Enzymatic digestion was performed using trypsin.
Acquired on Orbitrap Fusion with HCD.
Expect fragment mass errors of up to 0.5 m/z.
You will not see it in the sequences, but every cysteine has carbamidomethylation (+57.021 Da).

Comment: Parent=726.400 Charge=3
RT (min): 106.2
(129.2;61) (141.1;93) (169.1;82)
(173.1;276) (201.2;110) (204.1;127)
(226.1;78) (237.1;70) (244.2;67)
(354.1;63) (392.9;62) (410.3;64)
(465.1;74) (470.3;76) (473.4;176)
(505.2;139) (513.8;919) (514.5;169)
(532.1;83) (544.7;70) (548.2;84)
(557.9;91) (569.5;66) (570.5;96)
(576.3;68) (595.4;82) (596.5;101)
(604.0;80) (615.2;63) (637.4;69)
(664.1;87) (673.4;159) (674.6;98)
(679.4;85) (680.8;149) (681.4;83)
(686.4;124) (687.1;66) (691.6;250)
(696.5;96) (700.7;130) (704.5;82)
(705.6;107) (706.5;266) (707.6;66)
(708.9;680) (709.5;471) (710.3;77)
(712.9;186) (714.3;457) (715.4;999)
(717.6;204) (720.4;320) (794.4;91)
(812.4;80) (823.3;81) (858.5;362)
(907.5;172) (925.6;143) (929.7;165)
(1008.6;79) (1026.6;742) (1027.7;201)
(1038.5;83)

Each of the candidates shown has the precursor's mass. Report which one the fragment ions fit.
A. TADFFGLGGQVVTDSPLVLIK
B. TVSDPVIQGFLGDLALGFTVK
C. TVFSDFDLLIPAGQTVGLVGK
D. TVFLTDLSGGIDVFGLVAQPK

(C)
Compare the matched b and y ions: 3 for A, 4 for B, 14 for C and 5 for D.

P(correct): 99%
Marked peaks: 129.2: y_1-H2O, 173.1: a_2, 201.2: b_2, 204.1: y_2, 237.1: y_5²⁺, 473.4: y_5, 513.8: y_11²⁺, 570.5: y_12²⁺, 576.3: b_10²⁺, 673.4: y_7, 679.4: b_6-H2O, 720.4: precursor-H2O³⁺, 794.4: b_7-H2O, 812.4: b_7, 858.5: y_9, 907.5: b_8-H2O, 925.6: b_8, 1008.6: y_11-H2O, 1026.6: y_11, 1027.7: y_11 M+1, 1038.5: b_9